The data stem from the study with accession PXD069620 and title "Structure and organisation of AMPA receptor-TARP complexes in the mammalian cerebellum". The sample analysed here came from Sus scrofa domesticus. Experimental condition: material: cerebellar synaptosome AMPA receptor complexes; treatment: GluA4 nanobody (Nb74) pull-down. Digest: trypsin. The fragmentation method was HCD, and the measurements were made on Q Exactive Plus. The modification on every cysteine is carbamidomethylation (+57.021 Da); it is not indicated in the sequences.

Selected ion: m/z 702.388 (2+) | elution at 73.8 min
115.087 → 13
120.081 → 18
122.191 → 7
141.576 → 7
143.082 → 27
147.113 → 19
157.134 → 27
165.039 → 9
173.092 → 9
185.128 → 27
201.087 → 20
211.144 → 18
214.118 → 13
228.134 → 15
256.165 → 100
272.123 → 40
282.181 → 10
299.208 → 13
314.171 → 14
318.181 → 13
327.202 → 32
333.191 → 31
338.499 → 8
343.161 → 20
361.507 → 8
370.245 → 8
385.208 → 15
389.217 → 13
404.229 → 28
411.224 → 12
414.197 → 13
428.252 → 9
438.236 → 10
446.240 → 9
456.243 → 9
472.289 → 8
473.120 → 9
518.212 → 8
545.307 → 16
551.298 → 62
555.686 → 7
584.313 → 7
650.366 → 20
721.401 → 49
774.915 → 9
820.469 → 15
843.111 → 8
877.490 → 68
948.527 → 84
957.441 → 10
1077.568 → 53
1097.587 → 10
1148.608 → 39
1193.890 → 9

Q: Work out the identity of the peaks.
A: y1 +K = 147.113 | y2 +W = 333.191 | y3 +A = 404.229 | y4 +F = 551.298 | y5 +V = 650.366 | y6 +A = 721.401 | y7 +V = 820.469 | y8 +G = 877.490 | y9 +A = 948.527 | y10 +E = 1077.568 | y11 +A = 1148.608 | b2 +AA = 143.082 | b3 +L = 256.165 | b4 +A = 327.202 | b5 +E = 456.243 | b5-H2O = 438.236 | a2 = 115.087 | a4 = 299.208 | a5 = 428.252 | internal AL-CO = 157.134 | internal AE-CO = 173.092 | internal AL = 185.128 | internal AE = 201.087 | internal AGV = 228.134 | internal AEA = 272.123 | internal LAE = 314.171 | internal AVF = 318.181 | internal ALAE = 385.208 | internal AVFA = 389.217 | imm F = 120.081

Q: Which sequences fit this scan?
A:
1. AALAEAGVAVFAWK (prob. 99%)